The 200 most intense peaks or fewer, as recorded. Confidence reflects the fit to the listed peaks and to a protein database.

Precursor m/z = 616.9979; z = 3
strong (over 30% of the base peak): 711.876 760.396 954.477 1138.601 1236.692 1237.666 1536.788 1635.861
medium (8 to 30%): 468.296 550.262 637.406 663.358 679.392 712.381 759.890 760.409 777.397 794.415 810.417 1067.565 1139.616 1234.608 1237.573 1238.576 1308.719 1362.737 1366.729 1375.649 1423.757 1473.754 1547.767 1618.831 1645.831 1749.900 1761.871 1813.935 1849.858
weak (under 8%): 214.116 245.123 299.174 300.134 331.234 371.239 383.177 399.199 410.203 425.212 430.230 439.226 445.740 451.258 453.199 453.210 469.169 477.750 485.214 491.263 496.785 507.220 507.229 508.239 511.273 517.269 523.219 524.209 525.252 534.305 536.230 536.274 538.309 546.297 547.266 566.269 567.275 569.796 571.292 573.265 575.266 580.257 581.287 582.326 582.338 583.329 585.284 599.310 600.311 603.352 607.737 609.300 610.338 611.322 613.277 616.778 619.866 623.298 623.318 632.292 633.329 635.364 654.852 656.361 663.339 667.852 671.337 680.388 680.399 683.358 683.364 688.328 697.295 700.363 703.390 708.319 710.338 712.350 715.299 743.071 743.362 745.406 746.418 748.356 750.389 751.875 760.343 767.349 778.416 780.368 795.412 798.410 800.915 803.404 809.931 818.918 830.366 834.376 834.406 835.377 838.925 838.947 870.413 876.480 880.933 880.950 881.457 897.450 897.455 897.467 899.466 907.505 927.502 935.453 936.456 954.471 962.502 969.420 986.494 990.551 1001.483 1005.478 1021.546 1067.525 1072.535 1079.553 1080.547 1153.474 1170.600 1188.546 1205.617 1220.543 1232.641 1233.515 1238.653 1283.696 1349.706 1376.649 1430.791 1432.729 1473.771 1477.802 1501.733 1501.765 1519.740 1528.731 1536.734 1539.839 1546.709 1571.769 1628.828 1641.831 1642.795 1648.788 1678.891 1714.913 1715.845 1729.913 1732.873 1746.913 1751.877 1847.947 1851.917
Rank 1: VNVNGGAVALGHPLGSSGSR
Posterior probability: 99%
Next best: none
Mods: none | Calculated monoisotopic mass: 1847.9602 Da | Precursor mass error: +6.3 ppm | Observed mass: 1847.972 Da | Residues the ladder does not order: G15-G18, S19-R20
Explained peaks: y6 at 550.26 | y7 at 663.34 | y8 at 760.40 | y9 at 897.46 | y10 at 954.48 | y11 at 1067.57 | y12 at 1138.60 | y12^2 at 569.80 | y13 at 1237.67 | y14 at 1308.72 | y14^2 at 654.85 | y15^2 at 683.36 | y16^2 at 711.88 | y17 at 1536.79 | y18 at 1635.86 | y19 at 1749.90 | b2 at 214.12 | b18^2 at 794.42 | y2-NH3 at 245.12 | y8-NH3 at 743.36 | y13-H2O^2 at 610.34 | y17-H2O^2 at 759.89 | y18-NH3 at 1618.83 | y19-NH3 at 1732.87 | b4-NH3 at 410.20 | parent-NH3^3 at 611.32 | y16^2 13C at 712.38

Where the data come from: organism=Chryseobacterium nematophagum. Recorded for this sample: material: culture supernatant (secreted proteins); time: overnight culture; extract: TCA precipitation. The digestion used trypsin. Mass spectrometer: timsTOF HT.